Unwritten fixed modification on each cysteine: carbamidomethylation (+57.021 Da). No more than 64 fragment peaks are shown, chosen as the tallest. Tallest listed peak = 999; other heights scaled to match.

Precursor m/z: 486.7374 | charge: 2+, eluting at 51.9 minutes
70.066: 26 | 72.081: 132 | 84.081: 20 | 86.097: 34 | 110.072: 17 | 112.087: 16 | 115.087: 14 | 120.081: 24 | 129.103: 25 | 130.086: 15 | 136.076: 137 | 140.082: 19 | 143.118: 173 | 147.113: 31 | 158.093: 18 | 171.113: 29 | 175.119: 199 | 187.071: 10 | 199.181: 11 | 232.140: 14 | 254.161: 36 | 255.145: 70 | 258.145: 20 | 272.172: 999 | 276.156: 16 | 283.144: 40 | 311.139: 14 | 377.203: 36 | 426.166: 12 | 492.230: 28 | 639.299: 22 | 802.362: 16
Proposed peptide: AVYFDTEK
Probability correct: 95%
Next best: none
Mods: none; Chemical formula: C45H65N9O15; Monoisotopic mass: 971.4600 Da; Explained intensity: 32%; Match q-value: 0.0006; Protein match: Aerobic glycerol-3-phosphate dehydrogenase (glpD, Q99UH2); Location: 269-276; Precursor neutral mass: 971.460 Da; Residues whose order the peaks leave open: A1-V2
What each peak is: 72.08 = Imm-V, 84.08 = Imm-K-NH3, 120.08 = Imm-F, 129.10 = y1-H2O, 130.09 = y1-NH3, 136.08 = Imm-Y, 143.12 = a2, 147.11 = y1, 171.11 = b2, 258.15 = y2-H2O, 276.16 = y2, 377.20 = y3, 426.17 = int. YFD, 492.23 = y4, 639.30 = y5, 802.36 = y6

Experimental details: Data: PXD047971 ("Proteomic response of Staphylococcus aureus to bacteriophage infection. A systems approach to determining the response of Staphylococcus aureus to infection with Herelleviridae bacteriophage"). In terms of species, the sample is from Staphylococcus aureus. The sample: strain: SA191REV (sequence type 239); material: cells; medium: LB. The protein sample was treated with trypsin for digestion. Data acquired on Q Exactive HF.